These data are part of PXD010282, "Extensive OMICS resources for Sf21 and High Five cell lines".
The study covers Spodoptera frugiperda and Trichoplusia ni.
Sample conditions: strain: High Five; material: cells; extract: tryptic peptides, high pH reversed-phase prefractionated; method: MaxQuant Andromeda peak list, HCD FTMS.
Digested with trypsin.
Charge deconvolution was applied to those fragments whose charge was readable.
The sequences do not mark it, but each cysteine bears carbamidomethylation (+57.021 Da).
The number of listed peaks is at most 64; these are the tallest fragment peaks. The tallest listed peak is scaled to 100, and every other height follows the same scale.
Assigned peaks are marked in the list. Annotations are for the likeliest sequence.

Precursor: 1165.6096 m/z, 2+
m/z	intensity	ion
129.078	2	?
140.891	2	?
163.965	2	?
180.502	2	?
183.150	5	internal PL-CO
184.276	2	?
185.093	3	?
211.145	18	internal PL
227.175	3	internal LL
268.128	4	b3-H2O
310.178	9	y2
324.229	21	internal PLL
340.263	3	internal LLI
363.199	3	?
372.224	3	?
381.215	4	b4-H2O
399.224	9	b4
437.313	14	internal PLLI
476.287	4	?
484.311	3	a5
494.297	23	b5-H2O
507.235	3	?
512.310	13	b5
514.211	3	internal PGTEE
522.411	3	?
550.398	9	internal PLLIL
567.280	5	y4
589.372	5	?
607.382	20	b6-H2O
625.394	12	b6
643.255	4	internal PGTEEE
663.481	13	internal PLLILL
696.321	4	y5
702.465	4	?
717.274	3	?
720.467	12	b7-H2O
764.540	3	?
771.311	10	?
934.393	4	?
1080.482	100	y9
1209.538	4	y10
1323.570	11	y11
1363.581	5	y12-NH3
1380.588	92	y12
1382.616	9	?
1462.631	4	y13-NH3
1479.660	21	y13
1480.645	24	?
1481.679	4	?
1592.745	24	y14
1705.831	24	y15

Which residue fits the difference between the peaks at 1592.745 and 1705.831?
They sit 113.086 apart, and that matches leucine or isoleucine (L/I) (residue mass 113.084).

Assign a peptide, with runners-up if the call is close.
STPLLILLVGNEPGTEEEQYK (confident)

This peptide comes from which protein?
Protein SMG5 (LOC113503368, A0A7E5WL39, Trichoplusia ni), residues 932 to 952.

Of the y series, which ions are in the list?
y2, y4, y5, y9, y10, y11, y12, y13, y14 and y15.